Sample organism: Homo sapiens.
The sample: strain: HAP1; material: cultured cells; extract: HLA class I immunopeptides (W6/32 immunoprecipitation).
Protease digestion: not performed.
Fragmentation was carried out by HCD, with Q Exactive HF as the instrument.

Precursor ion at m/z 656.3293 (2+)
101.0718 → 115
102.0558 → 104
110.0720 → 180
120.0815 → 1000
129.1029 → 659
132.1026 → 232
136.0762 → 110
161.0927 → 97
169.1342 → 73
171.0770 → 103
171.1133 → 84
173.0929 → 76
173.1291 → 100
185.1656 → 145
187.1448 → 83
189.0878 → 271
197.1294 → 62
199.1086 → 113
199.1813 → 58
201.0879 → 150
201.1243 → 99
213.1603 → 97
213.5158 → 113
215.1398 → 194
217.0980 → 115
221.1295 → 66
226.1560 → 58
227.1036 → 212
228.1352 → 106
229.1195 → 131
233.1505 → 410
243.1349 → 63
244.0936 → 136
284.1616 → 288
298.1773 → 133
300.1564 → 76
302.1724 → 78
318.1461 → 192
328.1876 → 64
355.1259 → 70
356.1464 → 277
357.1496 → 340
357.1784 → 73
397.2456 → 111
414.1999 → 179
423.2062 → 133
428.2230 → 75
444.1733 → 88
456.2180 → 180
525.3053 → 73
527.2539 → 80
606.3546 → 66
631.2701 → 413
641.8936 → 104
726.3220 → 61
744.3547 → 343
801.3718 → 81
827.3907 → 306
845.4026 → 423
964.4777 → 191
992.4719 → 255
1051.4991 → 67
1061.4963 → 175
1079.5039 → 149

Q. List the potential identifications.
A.
* RETEDITFSTL, probability 99%

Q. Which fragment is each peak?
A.
mz,ion
132.1026,y1 +L
233.1505,y2 +T
631.2701,b5
744.3547,b6 +I
845.4026,b7 +T
423.2062,b7++
992.4719,b8 +F
1079.5039,b9 +S
215.1398,y2-H2O
302.1724,y3-H2O
827.3907,b7-H2O
414.1999,b7-H2O++
1061.4963,b9-H2O
964.4777,a8
102.0558,imm. E
120.0815,imm. F

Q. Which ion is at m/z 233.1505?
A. The annotation at m/z 233.1505 is y2, which stands for the last 2 residues (TL), charge 1+.

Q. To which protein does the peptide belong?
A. Glutamine--fructose-6-phosphate aminotransferase [isomerizing] 2 (GFPT2, O94808), residues 160 to 170.

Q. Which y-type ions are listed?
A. y1 and y2.

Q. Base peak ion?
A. Identity of m/z 120.0815: imm. F - the immonium ion of phenylalanine.